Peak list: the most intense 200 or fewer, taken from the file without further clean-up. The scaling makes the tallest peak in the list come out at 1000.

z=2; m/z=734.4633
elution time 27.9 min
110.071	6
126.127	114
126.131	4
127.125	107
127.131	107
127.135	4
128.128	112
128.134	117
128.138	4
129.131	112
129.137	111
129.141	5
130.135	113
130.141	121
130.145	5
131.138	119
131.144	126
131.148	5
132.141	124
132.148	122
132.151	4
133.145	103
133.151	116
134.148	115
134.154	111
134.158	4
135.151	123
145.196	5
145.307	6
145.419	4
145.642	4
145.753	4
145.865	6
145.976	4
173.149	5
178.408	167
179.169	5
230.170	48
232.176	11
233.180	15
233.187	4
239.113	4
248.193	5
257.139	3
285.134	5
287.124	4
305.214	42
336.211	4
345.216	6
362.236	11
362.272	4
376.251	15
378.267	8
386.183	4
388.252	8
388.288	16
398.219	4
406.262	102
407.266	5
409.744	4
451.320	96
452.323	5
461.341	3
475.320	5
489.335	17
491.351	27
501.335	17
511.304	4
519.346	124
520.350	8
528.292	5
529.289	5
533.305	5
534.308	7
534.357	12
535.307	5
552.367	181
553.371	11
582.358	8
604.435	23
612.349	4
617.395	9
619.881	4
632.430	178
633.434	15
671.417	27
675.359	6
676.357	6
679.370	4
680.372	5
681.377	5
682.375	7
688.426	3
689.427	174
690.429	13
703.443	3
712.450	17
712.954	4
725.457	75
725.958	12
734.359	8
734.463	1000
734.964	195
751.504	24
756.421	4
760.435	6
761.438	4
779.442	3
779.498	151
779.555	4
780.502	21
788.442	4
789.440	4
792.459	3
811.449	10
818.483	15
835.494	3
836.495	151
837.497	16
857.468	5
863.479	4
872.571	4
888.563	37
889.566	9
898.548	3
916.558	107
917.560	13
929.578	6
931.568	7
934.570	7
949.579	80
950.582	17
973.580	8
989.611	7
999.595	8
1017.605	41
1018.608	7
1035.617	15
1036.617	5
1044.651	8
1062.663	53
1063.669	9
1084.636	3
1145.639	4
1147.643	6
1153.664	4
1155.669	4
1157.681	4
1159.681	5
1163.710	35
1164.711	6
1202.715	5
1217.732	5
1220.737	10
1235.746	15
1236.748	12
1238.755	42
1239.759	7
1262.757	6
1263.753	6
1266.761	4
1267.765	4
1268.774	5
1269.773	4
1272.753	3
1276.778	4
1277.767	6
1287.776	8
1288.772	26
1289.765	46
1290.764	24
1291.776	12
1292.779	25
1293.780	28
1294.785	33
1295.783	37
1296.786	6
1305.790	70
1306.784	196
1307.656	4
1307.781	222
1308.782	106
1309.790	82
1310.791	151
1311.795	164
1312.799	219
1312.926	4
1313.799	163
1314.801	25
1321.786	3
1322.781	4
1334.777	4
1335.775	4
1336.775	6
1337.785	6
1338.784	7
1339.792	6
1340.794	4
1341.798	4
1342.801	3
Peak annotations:
* 110.071 = immonium H
* 126.127 = tag reporter
* 126.131 = tag reporter
* 127.125 = tag reporter
* 127.131 = tag reporter
* 127.135 = tag reporter
* 128.128 = tag reporter
* 128.134 = tag reporter
* 128.138 = tag reporter
* 129.131 = tag reporter
* 129.137 = tag reporter
* 129.141 = tag reporter
* 130.135 = tag reporter
* 130.141 = tag reporter
* 130.145 = tag reporter
* 131.138 = tag reporter
* 131.144 = tag reporter
* 131.148 = tag reporter
* 132.141 = tag reporter
* 132.148 = tag reporter
* 132.151 = tag reporter
* 133.145 = tag reporter
* 133.151 = tag reporter
* 134.148 = tag reporter
* 134.154 = tag reporter
* 134.158 = tag reporter
* 135.151 = tag reporter
* 239.113 = int HT
* 257.139 = int FH-CO
* 285.134 = int FH
* 305.214 = intact tag
* 378.267 = a1
* 386.183 = int FHT
* 398.219 = int IFH
* 406.262 = b1
* 407.266 = b1 M+1
* 409.744 = y4-H2O 2+
* 451.320 = y1
* 452.323 = y1 M+1
* 491.351 = a2
* 501.335 = b2-H2O
* 511.304 = int IIFH
* 519.346 = b2
* 520.350 = b2 M+1
* 534.357 = y2-H2O
* 552.367 = y2
* 553.371 = y2 M+1
* 604.435 = a3
* 632.430 = b3
* 633.434 = b3 M+1
* 671.417 = y3-H2O
* 689.427 = y3
* 690.429 = y3 M+1
* 725.457 = precursor-H2O 2+
* 725.958 = precursor-H2O 2+ M+1
* 734.463 = precursor 2+
* 734.964 = precursor 2+ M+1
* 751.504 = a4
* 779.498 = b4
* 780.502 = b4 M+1
* 818.483 = y4-H2O
* 836.495 = y4
* 837.497 = y4 M+1
* 888.563 = a5
* 889.566 = a5 M+1
* 898.548 = b5-H2O
* 916.558 = b5
* 917.560 = b5 M+1
* 931.568 = y5-H2O
* 949.579 = y5
* 950.582 = y5 M+1
* 989.611 = a6
* 999.595 = b6-H2O
* 1017.605 = b6
* 1018.608 = b6 M+1
* 1044.651 = y6-H2O
* 1062.663 = y6
* 1063.669 = y6 M+1
Proposed peptide: [TMTpro]-TIIFHTK[TMTpro] (prob. 99%)
PTMs: a TMTpro tag on the N-terminus and a TMTpro tag on K7
Elemental formula: C57[13C]14H116N12[15N]4O16
Intensity explained: 68%
Neutral mass: 1466.912 Da
Residues whose order the peaks leave open: none

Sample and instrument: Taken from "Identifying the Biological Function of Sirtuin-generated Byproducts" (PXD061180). Taxon: Homo sapiens. Protease: trypsin. Fragmentation: HCD; instrument: Orbitrap Fusion Lumos.